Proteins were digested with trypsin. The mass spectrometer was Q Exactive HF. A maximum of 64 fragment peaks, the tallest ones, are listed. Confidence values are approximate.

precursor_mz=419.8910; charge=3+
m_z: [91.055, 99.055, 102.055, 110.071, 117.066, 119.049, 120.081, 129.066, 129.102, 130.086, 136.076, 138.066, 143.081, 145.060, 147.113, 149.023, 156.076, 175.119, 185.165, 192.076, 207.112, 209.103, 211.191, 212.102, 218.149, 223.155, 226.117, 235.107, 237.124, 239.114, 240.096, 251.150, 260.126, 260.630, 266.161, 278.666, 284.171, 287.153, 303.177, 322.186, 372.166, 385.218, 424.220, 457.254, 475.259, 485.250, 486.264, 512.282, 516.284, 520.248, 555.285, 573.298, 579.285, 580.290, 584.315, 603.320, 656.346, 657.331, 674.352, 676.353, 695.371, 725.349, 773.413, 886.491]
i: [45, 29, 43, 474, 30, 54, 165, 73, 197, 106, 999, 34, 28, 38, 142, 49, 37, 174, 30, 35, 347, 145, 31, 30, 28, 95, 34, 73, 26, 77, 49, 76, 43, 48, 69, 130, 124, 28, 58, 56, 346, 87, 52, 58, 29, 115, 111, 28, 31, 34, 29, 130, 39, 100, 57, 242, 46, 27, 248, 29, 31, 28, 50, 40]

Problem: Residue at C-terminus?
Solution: K, lysine.

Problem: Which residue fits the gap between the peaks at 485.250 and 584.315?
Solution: Taking the difference yields 99.065, in agreement with valine (V), residue mass 99.068.

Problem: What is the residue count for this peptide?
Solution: 11 residues in total.

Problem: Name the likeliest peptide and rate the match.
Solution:
* YAHIVTSTTHK (prob. 0.99)

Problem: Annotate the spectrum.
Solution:
110.07  immonium H
129.10  y1-H2O
130.09  y1-NH3
136.08  immonium Y
147.11  y1
207.11  a2
209.10  AH internal
223.16  HI-CO internal
235.11  b2
239.11  TH internal
251.15  HI internal
266.16  y2-H2O
284.17  y2
287.15  y5 2+
322.19  AHI internal
372.17  b3
385.22  y3
457.25  a4
485.25  b4
486.26  y4
512.28  y9 2+
555.29  y5-H2O
573.30  y5
584.32  b5
773.41  y7
886.49  y8

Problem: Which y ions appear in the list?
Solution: y1, y2, y3, y4, y5, y7, y8 and y9.

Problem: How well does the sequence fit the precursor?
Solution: The expected m/z is 419.8911, making the error -0.1 ppm.

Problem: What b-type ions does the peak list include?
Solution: b2, b3, b4 and b5.